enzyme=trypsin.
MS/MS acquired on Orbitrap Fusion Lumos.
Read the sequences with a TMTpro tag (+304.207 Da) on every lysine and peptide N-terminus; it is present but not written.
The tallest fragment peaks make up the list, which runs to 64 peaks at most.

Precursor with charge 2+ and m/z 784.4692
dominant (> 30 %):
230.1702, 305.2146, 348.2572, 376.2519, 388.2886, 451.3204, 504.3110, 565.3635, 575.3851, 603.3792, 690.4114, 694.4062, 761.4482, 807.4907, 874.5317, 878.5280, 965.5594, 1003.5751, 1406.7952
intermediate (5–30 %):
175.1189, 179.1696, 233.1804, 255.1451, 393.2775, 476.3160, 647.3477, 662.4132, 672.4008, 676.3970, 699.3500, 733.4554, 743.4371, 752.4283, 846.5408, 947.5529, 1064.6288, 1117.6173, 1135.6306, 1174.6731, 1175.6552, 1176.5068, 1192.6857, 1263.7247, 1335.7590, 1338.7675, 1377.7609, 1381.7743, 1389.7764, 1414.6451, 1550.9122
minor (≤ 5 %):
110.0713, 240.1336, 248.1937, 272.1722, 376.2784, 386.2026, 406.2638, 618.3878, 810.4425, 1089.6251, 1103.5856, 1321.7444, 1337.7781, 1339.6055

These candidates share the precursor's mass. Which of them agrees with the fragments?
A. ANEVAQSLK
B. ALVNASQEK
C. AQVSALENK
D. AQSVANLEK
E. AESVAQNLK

C fits best. The counts of b and y ions that match are 4 for A, 4 for B, 16 for C, 10 for D and 4 for E.

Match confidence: confident, 99%
Peaks accounted for:
m/z 305.2146: tag ion
m/z 348.2572: a1
m/z 376.2519: b1
m/z 386.2026: internal QVSA
m/z 451.3204: y1
m/z 476.3160: a2
m/z 504.3110: b2
m/z 565.3635: y2
m/z 575.3851: a3
m/z 603.3792: b3
m/z 662.4132: a4
m/z 672.4008: b4-H2O
m/z 676.3970: y3-H2O
m/z 690.4114: b4
m/z 694.4062: y3
m/z 733.4554: a5
m/z 743.4371: b5-H2O
m/z 761.4482: b5
m/z 807.4907: y4
m/z 846.5408: a6
m/z 874.5317: b6
m/z 878.5280: y5
m/z 947.5529: y6-H2O
m/z 965.5594: y6
m/z 1003.5751: b7
m/z 1064.6288: y7
m/z 1089.6251: a8
m/z 1117.6173: b8
m/z 1174.6731: y8-H2O
m/z 1175.6552: y8-NH3
m/z 1192.6857: y8